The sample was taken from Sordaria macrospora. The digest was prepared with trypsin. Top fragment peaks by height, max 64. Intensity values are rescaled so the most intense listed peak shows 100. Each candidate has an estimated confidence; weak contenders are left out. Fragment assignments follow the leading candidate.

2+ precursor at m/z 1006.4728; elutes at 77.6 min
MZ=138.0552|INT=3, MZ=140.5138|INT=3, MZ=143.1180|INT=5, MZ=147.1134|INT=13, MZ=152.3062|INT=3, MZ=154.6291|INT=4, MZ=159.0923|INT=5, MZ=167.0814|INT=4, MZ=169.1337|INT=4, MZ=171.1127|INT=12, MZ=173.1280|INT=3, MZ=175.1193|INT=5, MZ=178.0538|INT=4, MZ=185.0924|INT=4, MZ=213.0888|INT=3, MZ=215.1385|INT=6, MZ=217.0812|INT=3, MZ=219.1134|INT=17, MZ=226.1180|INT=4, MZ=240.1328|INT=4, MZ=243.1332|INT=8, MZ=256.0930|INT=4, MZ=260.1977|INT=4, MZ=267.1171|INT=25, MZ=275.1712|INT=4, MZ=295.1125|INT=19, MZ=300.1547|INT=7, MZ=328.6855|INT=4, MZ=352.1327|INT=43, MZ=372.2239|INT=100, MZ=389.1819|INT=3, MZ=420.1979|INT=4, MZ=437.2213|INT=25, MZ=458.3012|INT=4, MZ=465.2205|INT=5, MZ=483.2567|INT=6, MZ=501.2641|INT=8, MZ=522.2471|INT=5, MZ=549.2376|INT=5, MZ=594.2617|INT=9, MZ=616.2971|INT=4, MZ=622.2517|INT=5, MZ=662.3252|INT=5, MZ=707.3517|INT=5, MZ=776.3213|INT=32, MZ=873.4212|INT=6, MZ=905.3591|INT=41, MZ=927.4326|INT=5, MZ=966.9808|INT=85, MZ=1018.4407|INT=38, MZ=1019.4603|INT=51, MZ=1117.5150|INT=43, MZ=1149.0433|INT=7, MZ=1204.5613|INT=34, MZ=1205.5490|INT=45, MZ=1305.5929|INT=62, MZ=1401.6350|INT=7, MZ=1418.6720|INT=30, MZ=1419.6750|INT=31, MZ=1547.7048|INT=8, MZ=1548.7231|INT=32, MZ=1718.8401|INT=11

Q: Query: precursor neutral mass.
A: 2010.931 Da, obtained as 2 × (m/z − 1.00728).

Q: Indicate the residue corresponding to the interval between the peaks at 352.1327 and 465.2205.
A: A difference of 113.0878 is observed; it matches leucine or isoleucine (L/I), residue mass 113.0841.

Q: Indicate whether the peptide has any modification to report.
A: Reportable modification: yes; carbamidomethylation on C12.

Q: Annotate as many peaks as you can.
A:
mz,ion
147.1134,y1+ +K
275.1712,y3+ +GA
372.2239,y4+ +P
501.2641,y5+ +E
616.2971,y6+ +D
776.3213,y7+ +C(+57.02)
905.3591,y8+ +E
1018.4407,y9+ +L
1117.5150,y10+ +V
1204.5613,y11+ +S
1305.5929,y12+ +T
1418.6720,y13+ +L
1547.7048,y14+ +E
295.1125,b2+ +YM
352.1327,b3+ +G
465.2205,b4+ +L
594.2617,b5+ +E
707.3517,b6+ +L
483.2567,y5-H2O+
1401.6350,y13-NH3+
267.1171,a2+
437.2213,a4+
143.1180,int(GL-CO)
171.1127,int(GL)
215.1385,int(LT)
226.1180,int(PGA)
243.1332,int(LE)
300.1547,int(GLE)
1419.6750,y13+ isotope

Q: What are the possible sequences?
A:
1. YMGLELTSVLEC(+57.02)DEPGAK (confidence 99%)